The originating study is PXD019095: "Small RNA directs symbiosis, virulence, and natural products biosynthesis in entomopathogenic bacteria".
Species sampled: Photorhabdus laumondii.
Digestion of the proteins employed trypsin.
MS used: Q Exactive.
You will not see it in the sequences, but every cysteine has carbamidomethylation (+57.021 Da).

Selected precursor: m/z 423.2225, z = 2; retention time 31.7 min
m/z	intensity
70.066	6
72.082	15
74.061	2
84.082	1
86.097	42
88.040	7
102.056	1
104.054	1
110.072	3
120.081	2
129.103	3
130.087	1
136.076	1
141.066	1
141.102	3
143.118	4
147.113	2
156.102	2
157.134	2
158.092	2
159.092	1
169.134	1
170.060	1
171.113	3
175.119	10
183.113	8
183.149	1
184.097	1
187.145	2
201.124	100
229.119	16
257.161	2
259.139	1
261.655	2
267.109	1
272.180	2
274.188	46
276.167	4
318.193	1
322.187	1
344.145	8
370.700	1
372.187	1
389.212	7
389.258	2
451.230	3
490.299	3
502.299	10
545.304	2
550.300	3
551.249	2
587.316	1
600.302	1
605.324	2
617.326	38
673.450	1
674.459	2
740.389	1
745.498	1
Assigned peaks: 201.124 [a2] | 274.188 [y2] | 86.097 [imm(L/I)] | 617.326 [y5] | 229.119 [b2] | 72.082 [imm(V)] | 175.119 [y1] | 502.299 [y4] | 344.145 [b3] | 389.212 [y3] | 88.040 [a1] | 257.161 [y2-NH3] | 158.092 [y1-NH3] | 372.187 [y3-NH3] | 600.302 [y5-NH3]
Peptide candidates:
1) DLDIDVR [high]
Modifications: none; Error: +1.7 ppm; Bond coverage: 5 of 6; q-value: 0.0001; From protein: Two-component system response regulator GlrR (glrR, A0A6L9JU75); Position in protein: 266-272; Organism: Photorhabdus laumondii
Probably co-isolated: AIHEVLDTITR, 3+, precursor 423.24. Ions: 276.167 [y2] | 322.187 [b3] | 451.230 [b4] | 490.299 [y4] | 550.300 [b5] | 605.324 [y5]